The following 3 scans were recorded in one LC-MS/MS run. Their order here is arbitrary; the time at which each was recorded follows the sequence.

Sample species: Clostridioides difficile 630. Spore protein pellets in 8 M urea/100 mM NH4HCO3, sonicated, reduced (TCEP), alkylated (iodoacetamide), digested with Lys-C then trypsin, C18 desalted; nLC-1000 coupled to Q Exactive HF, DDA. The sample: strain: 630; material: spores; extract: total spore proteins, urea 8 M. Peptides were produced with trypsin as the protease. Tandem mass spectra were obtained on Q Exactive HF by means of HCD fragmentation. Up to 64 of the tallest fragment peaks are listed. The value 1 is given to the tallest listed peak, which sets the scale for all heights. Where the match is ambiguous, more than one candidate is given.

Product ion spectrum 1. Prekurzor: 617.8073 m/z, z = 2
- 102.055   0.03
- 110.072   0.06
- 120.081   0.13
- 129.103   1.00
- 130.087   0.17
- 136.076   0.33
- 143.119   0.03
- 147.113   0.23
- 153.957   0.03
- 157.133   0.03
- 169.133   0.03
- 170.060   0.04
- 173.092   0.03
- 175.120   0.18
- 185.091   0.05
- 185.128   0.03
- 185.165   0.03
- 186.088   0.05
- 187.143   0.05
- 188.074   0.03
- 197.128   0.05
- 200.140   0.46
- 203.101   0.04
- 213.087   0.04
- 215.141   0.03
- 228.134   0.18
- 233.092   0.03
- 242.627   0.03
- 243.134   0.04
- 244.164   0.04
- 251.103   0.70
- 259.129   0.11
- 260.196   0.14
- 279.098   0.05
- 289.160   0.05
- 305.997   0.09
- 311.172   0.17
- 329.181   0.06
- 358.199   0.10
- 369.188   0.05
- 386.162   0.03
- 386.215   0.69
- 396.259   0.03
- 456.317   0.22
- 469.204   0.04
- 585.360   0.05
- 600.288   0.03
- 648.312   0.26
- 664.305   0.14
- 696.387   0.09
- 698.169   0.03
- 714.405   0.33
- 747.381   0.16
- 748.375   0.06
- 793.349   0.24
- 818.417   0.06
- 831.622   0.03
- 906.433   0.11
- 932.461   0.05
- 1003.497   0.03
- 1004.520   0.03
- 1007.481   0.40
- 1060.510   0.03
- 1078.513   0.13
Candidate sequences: {"[Carbamidomethyl]-VATIEYDPNR": 0.85}
Fragment assignments:
- 102.055   0.03 imm(E)
- 110.072   0.06 ?
- 120.081   0.13 ?
- 129.103   1.00 a1+
- 130.087   0.17 ?
- 136.076   0.33 imm(Y)
- 143.119   0.03 ?
- 147.113   0.23 ?
- 153.957   0.03 ?
- 157.133   0.03 ?
- 169.133   0.03 ?
- 170.060   0.04 ?
- 173.092   0.03 AT internal
- 175.120   0.18 y1+
- 185.091   0.05 DP-CO internal
- 185.128   0.03 ?
- 185.165   0.03 ?
- 186.088   0.05 ?
- 187.143   0.05 TI-CO internal
- 188.074   0.03 ?
- 197.128   0.05 TI-H2O internal
- 200.140   0.46 a2+
- 203.101   0.04 ?
- 213.087   0.04 DP internal
- 215.141   0.03 TI internal
- 228.134   0.18 b2+
- 233.092   0.03 ?
- 242.627   0.03 ?
- 243.134   0.04 IE internal
- 244.164   0.04 ?
- 251.103   0.70 YD-CO internal
- 259.129   0.11 ?
- 260.196   0.14 ?
- 279.098   0.05 YD internal
- 289.160   0.05 y2+
- 305.997   0.09 ?
- 311.172   0.17 b3-H2O+
- 329.181   0.06 b3+
- 358.199   0.10 ?
- 369.188   0.05 y3-NH3+
- 386.162   0.03 ?
- 386.215   0.69 y3+
- 396.259   0.03 ?
- 456.317   0.22 ?
- 469.204   0.04 ?
- 585.360   0.05 ?
- 600.288   0.03 ?
- 648.312   0.26 ?
- 664.305   0.14 y5+
- 696.387   0.09 ?
- 698.169   0.03 ?
- 714.405   0.33 ?
- 747.381   0.16 ?
- 748.375   0.06 ?
- 793.349   0.24 y6+
- 818.417   0.06 ?
- 831.622   0.03 ?
- 906.433   0.11 y7+
- 932.461   0.05 ?
- 1003.497   0.03 ?
- 1004.520   0.03 ?
- 1007.481   0.40 y8+
- 1060.510   0.03 ?
- 1078.513   0.13 y9+
tR = 39.7 min

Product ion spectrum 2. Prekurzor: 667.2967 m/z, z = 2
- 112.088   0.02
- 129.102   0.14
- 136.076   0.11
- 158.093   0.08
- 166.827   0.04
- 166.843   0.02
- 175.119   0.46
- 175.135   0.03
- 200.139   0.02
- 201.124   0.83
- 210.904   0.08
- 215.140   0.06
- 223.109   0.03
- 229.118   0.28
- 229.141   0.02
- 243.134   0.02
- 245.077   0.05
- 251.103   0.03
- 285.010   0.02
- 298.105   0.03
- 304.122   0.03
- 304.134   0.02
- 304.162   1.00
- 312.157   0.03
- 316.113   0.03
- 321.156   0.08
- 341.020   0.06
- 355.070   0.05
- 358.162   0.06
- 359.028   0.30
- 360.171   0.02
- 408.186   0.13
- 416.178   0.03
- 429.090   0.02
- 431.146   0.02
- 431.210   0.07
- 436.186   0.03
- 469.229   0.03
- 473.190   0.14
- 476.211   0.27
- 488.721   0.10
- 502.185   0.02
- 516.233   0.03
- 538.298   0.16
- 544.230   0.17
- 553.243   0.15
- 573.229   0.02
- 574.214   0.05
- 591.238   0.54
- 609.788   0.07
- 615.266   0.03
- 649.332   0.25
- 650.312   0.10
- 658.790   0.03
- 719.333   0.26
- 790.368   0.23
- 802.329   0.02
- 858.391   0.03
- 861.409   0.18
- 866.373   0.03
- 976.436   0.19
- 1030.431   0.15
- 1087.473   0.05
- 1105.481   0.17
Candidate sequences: {"DIEDAAKN[Deamidated]GDER": 0.99}
Fragment assignments:
- 112.088   0.02 imm(R-NH3)
- 129.102   0.14 ?
- 136.076   0.11 ?
- 158.093   0.08 y1-NH3+
- 166.827   0.04 ?
- 166.843   0.02 ?
- 175.119   0.46 y1+
- 175.135   0.03 ?
- 200.139   0.02 AK internal
- 201.124   0.83 a2+
- 210.904   0.08 ?
- 215.140   0.06 IE-CO internal
- 223.109   0.03 ?
- 229.118   0.28 b2+
- 229.141   0.02 ?
- 243.134   0.02 IE internal
- 245.077   0.05 ED internal
- 251.103   0.03 ?
- 285.010   0.02 ?
- 298.105   0.03 EDA-H2O internal
- 304.122   0.03 ?
- 304.134   0.02 ?
- 304.162   1.00 y2+
- 312.157   0.03 ?
- 316.113   0.03 EDA internal
- 321.156   0.08 ?
- 341.020   0.06 ?
- 355.070   0.05 ?
- 358.162   0.06 b3+
- 359.028   0.30 ?
- 360.171   0.02 y6++
- 408.186   0.13 ?
- 416.178   0.03 KN[Deamidated]GD internal
- 429.090   0.02 ?
- 431.146   0.02 ?
- 431.210   0.07 y8++
- 436.186   0.03 ?
- 469.229   0.03 ?
- 473.190   0.14 b4+
- 476.211   0.27 y4+
- 488.721   0.10 y9++
- 502.185   0.02 ?
- 516.233   0.03 a5+
- 538.298   0.16 ?
- 544.230   0.17 b5+
- 553.243   0.15 y10++
- 573.229   0.02 y5-H2O+
- 574.214   0.05 y5-NH3+
- 591.238   0.54 y5+
- 609.788   0.07 y11++
- 615.266   0.03 b6+
- 649.332   0.25 ?
- 650.312   0.10 ?
- 658.790   0.03 prec-NH3++
- 719.333   0.26 y6+
- 790.368   0.23 y7+
- 802.329   0.02 ?
- 858.391   0.03 b8+
- 861.409   0.18 y8+
- 866.373   0.03 ?
- 976.436   0.19 y9+
- 1030.431   0.15 b10+
- 1087.473   0.05 y10-H2O+
- 1105.481   0.17 y10+
tR = 18.8 min

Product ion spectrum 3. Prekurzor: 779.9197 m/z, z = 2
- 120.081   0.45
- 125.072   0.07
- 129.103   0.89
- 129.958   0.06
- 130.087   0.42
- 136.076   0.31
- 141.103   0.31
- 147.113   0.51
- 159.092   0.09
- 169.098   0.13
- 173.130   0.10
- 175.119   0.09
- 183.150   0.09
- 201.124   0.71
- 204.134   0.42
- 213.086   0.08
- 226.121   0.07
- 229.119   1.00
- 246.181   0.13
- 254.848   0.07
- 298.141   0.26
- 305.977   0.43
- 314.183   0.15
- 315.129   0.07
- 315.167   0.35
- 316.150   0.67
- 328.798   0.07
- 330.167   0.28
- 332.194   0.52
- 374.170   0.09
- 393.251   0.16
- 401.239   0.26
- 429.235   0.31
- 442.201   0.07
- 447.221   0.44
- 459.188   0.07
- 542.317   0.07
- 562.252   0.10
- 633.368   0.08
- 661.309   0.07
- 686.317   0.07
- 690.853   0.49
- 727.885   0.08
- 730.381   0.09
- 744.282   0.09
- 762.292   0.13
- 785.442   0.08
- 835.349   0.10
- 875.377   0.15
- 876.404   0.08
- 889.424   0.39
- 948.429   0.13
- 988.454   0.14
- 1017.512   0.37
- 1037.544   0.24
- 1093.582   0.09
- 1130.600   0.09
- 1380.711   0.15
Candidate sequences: {"VTDLLKDLVDN[Deamidated]QGK": 0.99}
Fragment assignments:
- 120.081   0.45 ?
- 125.072   0.07 ?
- 129.103   0.89 y1-H2O+
- 129.958   0.06 ?
- 130.087   0.42 y1-NH3+
- 136.076   0.31 ?
- 141.103   0.31 ?
- 147.113   0.51 y1+
- 159.092   0.09 ?
- 169.098   0.13 ?
- 173.130   0.10 a2+
- 175.119   0.09 ?
- 183.150   0.09 ?
- 201.124   0.71 b2+
- 204.134   0.42 y2+
- 213.086   0.08 ?
- 226.121   0.07 ?
- 229.119   1.00 DL internal
- 246.181   0.13 ?
- 254.848   0.07 ?
- 298.141   0.26 b3-H2O+
- 305.977   0.43 ?
- 314.183   0.15 y3-H2O+
- 315.129   0.07 ?
- 315.167   0.35 y3-NH3+
- 316.150   0.67 b3+
- 328.798   0.07 ?
- 330.167   0.28 TDL internal
- 332.194   0.52 y3+
- 374.170   0.09 ?
- 393.251   0.16 ?
- 401.239   0.26 a4+
- 429.235   0.31 b4+
- 442.201   0.07 ?
- 447.221   0.44 y4+
- 459.188   0.07 ?
- 542.317   0.07 b5+
- 562.252   0.10 y5+
- 633.368   0.08 ?
- 661.309   0.07 y6+
- 686.317   0.07 ?
- 690.853   0.49 ?
- 727.885   0.08 ?
- 730.381   0.09 y13++
- 744.282   0.09 ?
- 762.292   0.13 ?
- 785.442   0.08 b7+
- 835.349   0.10 ?
- 875.377   0.15 ?
- 876.404   0.08 ?
- 889.424   0.39 y8+
- 948.429   0.13 ?
- 988.454   0.14 ?
- 1017.512   0.37 y9+
- 1037.544   0.24 ?
- 1093.582   0.09 ?
- 1130.600   0.09 y10+
- 1380.711   0.15 ?
tR = 69.7 min